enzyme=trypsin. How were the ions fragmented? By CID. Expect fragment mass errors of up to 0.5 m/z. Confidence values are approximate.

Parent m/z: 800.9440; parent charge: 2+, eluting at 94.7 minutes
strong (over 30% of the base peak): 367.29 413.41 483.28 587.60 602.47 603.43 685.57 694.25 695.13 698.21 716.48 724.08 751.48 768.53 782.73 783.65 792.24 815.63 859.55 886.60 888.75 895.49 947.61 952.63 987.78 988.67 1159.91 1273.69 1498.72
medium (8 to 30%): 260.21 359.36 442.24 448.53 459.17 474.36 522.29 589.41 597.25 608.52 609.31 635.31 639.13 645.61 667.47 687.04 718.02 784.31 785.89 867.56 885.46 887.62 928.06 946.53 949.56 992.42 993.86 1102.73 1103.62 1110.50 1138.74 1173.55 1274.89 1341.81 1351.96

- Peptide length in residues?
  Residue count: 15.

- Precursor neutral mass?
  A neutral mass of 1599.873 Da follows from (m/z − 1.00728) × 2.

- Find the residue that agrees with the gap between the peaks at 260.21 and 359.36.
  The residue matching the gap of 99.15 is valine (V), residue mass 99.07.

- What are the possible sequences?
  - LTLNGDSAIELDVLK (confident, 99%)

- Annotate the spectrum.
  y11 1159.91 | y13^2 694.25 | y9 987.78 | y6 716.48 | y9 iso1 988.67 | prec-18^2 792.24 | y12 1273.69 | y5 587.60 | b9-18 867.56 | y3 359.36 | b9 885.46 | y2 260.21 | y4 474.36 | y10 1102.73 | b13 1341.81 | b4 or y8-18^2 442.24